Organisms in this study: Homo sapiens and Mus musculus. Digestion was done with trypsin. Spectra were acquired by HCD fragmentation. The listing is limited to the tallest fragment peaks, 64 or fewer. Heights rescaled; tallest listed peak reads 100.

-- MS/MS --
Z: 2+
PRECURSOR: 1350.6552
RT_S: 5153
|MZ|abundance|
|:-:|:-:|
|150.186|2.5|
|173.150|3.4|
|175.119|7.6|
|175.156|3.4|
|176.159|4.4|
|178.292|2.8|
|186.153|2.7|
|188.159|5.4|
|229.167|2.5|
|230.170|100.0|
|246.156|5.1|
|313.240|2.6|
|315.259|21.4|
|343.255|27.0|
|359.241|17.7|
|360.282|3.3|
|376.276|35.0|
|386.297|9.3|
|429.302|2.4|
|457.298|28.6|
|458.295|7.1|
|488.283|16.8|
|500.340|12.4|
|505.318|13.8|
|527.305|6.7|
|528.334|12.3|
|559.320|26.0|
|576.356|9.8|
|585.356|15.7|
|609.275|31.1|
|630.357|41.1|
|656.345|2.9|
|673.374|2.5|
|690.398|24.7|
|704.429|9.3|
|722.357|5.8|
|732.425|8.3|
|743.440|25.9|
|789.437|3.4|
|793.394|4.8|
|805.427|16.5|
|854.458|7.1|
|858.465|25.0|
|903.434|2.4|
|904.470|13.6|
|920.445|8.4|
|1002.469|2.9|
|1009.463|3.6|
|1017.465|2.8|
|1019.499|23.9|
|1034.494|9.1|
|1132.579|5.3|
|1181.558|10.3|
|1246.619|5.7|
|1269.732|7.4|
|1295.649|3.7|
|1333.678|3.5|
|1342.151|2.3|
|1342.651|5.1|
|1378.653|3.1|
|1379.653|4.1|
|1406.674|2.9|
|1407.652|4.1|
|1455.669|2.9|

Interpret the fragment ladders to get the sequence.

Since the precursor at m/z 1350.6552 has charge 2+, its neutral mass is 2699.296 Da.

Take water plus a proton (19.018) as the start and read the y series from the C-terminus:
y1 376.276: +357.258 = K(+229.16)
y2 505.318: +129.042 = E
y3 576.356: +71.038 = A
y4 690.398: +114.042 = N
y5 805.427: +115.029 = D
y6 920.445: +115.018 = D
y7 1034.494: +114.049 = N
y8 1181.558: +147.064 = F
Gap from the last y ion to MH+: 1518.75 = a gap that this step does not resolve

The b ions, taken from the N-terminus, build up from a proton (1.007):
b1 343.255: +342.248 = L/I with the terminal +229.16
b2 457.298: +114.043 = N
b3 528.334: +71.036 = A
b4 585.356: +57.022 = G
b5 732.425: +147.069 = F
b7 904.470: +172.045 = a gap that fits D + G (order open)
b8 1019.499: +115.029 = D
b9 1132.579: +113.080 = L/I
b10 1246.619: +114.040 = N

b 1246.619 plus y 1181.558 differs from the neutral mass plus two protons by 273.13 = a gap that fits C(+57.02) + L/I (order open)

These singly charged ions give only part of the sequence: [TMT6plex]-LNAGF<gap 172.045>DLN<gap 273.13>FNDDNAEK[TMT6plex]. Any L could be I.

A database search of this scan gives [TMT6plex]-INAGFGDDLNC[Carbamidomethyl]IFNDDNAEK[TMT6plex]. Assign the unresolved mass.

The gap of 172.045 is GD, calculated 172.048.
The gap of 273.13 is C[Carbamidomethyl]I, calculated 273.115.
Total: 2699.290 Da calculated, 2699.296 Da from the precursor.

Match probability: 99%
Marked peaks: whole tag at 230.170; a1 at 315.259; b1 at 343.255; y1 at 376.276; a2 at 429.302; b2 at 457.298; a3 at 500.340; y2 at 505.318; b3 at 528.334; y3 at 576.356; b4 at 585.356; y4-NH3 at 673.374; y4 at 690.398; a5 at 704.429; b5 at 732.425; y5 at 805.427; y6-NH3 at 903.434; b7 at 904.470; y6 at 920.445; b8-NH3 at 1002.469; y7-NH3 at 1017.465; b8 at 1019.499; y7 at 1034.494; b9 at 1132.579; y8 at 1181.558; b10 at 1246.619; precursor-NH3^2+ at 1342.151; precursor-NH3^2+ 13C at 1342.651